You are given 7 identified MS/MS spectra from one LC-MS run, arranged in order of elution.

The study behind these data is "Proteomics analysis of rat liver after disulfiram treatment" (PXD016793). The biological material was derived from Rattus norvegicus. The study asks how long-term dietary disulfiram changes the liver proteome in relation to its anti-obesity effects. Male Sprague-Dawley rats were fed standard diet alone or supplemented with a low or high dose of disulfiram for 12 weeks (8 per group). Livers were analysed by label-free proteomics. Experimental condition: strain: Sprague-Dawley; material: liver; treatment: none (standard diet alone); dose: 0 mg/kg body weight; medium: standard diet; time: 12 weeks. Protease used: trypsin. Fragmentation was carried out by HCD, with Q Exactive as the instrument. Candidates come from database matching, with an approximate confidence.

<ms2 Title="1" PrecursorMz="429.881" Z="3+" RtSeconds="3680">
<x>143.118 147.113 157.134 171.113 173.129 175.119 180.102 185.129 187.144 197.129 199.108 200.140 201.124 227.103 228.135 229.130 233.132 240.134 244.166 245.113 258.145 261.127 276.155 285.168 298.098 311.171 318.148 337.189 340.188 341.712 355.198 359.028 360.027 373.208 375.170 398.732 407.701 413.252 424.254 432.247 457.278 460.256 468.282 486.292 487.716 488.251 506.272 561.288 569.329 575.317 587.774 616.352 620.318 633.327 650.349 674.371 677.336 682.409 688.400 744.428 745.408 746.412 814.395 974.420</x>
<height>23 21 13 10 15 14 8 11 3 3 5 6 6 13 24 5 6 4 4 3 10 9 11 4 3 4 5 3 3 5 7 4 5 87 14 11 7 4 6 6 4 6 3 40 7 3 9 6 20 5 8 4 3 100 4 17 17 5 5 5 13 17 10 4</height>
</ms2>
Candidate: ISLC(+57.02)HGNPSFR
How sure: 90%
Other contenders: -
Peak identities: 173.129 (a2) | 175.119 (y1) | 201.124 (b2) | 407.701 (y7^2) | 487.716 (y8^2) | 506.272 (y4) | 587.774 (y10^2) | 620.318 (y5) | 677.336 (y6) | 814.395 (y7) | 974.420 (y8)
Likely also present: GGIM(+15.99)LPEK (2+, m/z 430.73): 147.113 (y1) | 228.135 (b3) | 276.155 (y2) | 373.208 (y3) | 375.170 (b4) | 486.292 (y4) | 488.251 (b5) | 633.327 (y5) | 746.412 (y6)

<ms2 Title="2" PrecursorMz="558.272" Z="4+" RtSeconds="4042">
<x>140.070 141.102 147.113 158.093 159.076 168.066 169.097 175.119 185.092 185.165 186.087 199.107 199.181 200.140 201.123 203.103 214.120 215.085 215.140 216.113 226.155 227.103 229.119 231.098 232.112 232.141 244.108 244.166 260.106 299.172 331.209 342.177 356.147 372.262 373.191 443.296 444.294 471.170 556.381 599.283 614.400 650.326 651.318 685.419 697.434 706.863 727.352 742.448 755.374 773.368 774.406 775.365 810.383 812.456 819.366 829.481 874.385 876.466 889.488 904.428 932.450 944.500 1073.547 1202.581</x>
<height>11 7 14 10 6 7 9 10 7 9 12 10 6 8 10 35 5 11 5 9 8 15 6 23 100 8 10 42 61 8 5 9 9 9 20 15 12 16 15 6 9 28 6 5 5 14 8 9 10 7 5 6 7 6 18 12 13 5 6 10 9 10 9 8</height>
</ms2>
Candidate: TEVNQIHEDC(+57.02)KDM(+15.99)GLLVGR
How sure: 90%
Other contenders: -
Peak identities: 158.093 (y1-NH3) | 175.119 (y1) | 203.103 (a2) | 231.098 (b2) | 232.141 (y2) | 331.209 (y3) | 444.294 (y4) | 614.400 (y6) | 697.434 (y7-CH4SO) | 773.368 (y13^2) | 876.466 (y8)
Likely also present: C(+57.02)VLPEEDSGELAKPK (3+, m/z 557.95): 147.113 (y1) | 244.166 (y2) | 260.106 (b2) | 372.262 (y3) | 373.191 (b3) | 443.296 (y4) | 556.381 (y5) | 599.283 (b5) | 742.448 (y7) | 829.481 (y8) | 944.500 (y9) | 1073.547 (y10)

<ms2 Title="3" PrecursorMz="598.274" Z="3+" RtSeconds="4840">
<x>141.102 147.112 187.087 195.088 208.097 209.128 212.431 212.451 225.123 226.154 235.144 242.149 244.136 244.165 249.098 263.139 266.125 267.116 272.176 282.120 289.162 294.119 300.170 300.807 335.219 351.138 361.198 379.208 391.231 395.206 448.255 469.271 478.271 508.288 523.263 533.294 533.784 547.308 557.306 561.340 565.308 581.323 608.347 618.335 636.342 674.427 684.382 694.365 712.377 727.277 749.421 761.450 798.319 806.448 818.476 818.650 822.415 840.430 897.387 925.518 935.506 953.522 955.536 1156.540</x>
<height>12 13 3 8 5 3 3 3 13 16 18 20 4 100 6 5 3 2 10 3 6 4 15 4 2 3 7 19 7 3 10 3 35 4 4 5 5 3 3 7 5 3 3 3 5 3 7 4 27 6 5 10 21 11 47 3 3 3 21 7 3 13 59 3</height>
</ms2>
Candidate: VYMGGEDYEKEFTPK
How sure: 90%
Other contenders: -
Peak identities: 147.112 (y1) | 226.154 (y2-H2O) | 235.144 (a2) | 244.165 (y2) | 263.139 (b2) | 749.421 (y6)
Likely also present: LQHGSILGFPK (2+, m/z 598.84): 242.149 (b2) | 379.208 (b3) | 391.231 (y3) | 448.255 (y4) | 523.263 (b5) | 561.340 (y5) | 636.342 (b6) | 674.427 (y6) | 761.450 (y7) | 806.448 (b8) | 818.476 (y8) | 953.522 (b9) | 955.536 (y9)

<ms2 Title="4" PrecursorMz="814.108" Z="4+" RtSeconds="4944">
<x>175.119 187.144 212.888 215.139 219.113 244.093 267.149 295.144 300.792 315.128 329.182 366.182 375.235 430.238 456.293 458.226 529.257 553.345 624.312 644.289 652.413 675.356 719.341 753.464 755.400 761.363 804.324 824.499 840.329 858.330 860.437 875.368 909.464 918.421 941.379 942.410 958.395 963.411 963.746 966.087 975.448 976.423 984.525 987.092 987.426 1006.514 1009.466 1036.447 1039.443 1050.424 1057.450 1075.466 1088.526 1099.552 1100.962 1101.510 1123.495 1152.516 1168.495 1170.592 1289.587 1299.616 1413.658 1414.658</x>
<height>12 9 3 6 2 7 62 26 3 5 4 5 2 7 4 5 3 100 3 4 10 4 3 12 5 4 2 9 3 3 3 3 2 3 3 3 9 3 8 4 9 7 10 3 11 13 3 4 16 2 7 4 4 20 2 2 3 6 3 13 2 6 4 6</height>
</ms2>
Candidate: FFASSIQHHVSDC(+57.02)TEMSHLGC(+57.02)M(+15.99)HYTVR
How sure: 90%
Other contenders: -
Peak identities: 175.119 (y1) | 267.149 (a2) | 295.144 (b2) | 366.182 (b3) | 375.235 (y3) | 675.356 (y5) | 918.421 (y7-CH4SO) | 963.411 (y24^3) | 963.746 (y24^3 M+1) | 975.448 (y8-CH4SO) | 987.092 (y25^3) | 1039.443 (y8) | 1050.424 (y17^2) | 1088.526 (y9-CH4SO) | 1152.516 (y9) | 1168.495 (y19^2) | 1289.587 (y10)
Likely also present: TLNEADC(+57.02)ATVPPAIR (2+, m/z 814.41): 215.139 (b2) | 329.182 (b3) | 456.293 (y4) | 458.226 (b4) | 553.345 (y5) | 644.289 (b6) | 652.413 (y6) | 753.464 (y7) | 804.324 (b7) | 824.499 (y8) | 984.525 (y9) | 1075.466 (b10) | 1099.552 (y10) | 1170.592 (y11)

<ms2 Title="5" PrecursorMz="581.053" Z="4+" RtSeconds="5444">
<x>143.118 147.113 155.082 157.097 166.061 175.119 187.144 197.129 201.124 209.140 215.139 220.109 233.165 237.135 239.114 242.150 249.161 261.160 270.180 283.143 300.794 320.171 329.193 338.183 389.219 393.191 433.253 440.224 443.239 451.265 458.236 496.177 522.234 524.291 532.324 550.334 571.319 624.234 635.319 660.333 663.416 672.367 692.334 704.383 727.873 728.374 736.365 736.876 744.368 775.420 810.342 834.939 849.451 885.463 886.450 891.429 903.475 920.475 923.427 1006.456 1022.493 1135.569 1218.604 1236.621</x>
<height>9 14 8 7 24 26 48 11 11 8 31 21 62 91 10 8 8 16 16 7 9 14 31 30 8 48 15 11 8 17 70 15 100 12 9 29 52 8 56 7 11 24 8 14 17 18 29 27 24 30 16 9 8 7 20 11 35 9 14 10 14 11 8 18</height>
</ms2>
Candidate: VHTIVISVQHNEDITLEAM(+15.99)R
How sure: 99%
Other contenders: -
Peak identities: 175.119 (y1) | 187.144 (int(TI-CO)) | 197.129 (int(TI-H2O)) | 201.124 (int(IS)) | 209.140 (a2) | 215.139 (int(TI)) | 237.135 (b2) | 239.114 (int(HT)) | 320.171 (b3-H2O) | 329.193 (y3-CH4SO) | 338.183 (b3) | 393.191 (y3) | 433.253 (b4-H2O) | 451.265 (b4) | 458.236 (y4-CH4SO) | 496.177 (int(HNED)) | 522.234 (y4) | 532.324 (b5-H2O) | 550.334 (b5) | 571.319 (y5-CH4SO) | 635.319 (y5) | 663.416 (b6) | 672.367 (y6-CH4SO) | 727.873 (b13-H2O^2) | 728.374 (b13-NH3^2) | 736.365 (y6) | 736.876 (b13^2) | 834.939 (b15-H2O^2) | 849.451 (y7)

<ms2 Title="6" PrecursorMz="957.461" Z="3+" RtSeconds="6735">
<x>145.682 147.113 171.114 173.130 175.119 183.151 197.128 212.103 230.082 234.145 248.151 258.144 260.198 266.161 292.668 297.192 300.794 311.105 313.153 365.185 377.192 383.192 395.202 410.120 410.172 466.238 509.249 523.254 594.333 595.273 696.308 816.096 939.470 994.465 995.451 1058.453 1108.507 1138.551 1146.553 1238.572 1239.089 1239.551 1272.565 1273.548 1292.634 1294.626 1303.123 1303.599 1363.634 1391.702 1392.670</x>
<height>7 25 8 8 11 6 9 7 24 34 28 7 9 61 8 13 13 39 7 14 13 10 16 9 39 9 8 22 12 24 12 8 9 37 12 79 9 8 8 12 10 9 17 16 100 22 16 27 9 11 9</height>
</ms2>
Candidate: HKEWDTFYSEILGRPTTVDETMSK
How sure: 90%
Other contenders: -
Peak identities: 147.113 (y1) | 234.145 (y2) | 248.151 (b2-H2O) | 266.161 (b2) | 365.185 (y3) | 377.192 (b3-H2O) | 395.202 (b3) | 466.238 (y4) | 595.273 (y5) | 696.308 (b5) | 1108.507 (y10) | 1138.551 (b19^2) | 1238.572 (y21^2) | 1303.123 (y22^2)

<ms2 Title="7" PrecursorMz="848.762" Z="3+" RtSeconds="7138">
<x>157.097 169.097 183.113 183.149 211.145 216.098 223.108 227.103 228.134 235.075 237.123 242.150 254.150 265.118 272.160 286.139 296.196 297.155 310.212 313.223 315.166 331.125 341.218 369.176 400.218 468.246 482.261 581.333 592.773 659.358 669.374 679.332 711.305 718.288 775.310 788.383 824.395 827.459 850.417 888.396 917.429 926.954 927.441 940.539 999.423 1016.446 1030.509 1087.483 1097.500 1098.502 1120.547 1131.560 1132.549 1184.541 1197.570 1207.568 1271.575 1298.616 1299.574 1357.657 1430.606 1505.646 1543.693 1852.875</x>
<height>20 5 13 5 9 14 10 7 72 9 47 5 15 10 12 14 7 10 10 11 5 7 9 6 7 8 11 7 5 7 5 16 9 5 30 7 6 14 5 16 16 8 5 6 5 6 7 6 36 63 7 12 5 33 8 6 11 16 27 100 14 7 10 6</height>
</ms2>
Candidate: ISALQSAGVIVSM(+15.99)SPAQLGTC(+57.02)M(+15.99)YK
How sure: 90%
Other contenders: -
Peak identities: 183.113 (b2-H2O) | 216.098 (int(SAG)) | 228.134 (int(AGV)) | 254.150 (b3-H2O) | 272.160 (b3) | 297.155 (int(PAQ)) | 315.166 (int(SAGV)) | 341.218 (int(AGVI)) | 400.218 (int(SALQ)) | 592.773 (y10^2) | 718.288 (y5) | 775.310 (y6) | 824.395 (y7-CH4SO) | 827.459 (b9) | 888.396 (y7) | 940.539 (b10) | 999.423 (y8-NH3) | 1016.446 (y8) | 1087.483 (y9) | 1120.547 (y10-CH4SO) | 1184.541 (y10) | 1207.568 (y23-NH3^2) | 1271.575 (y11) | 1505.646 (y13)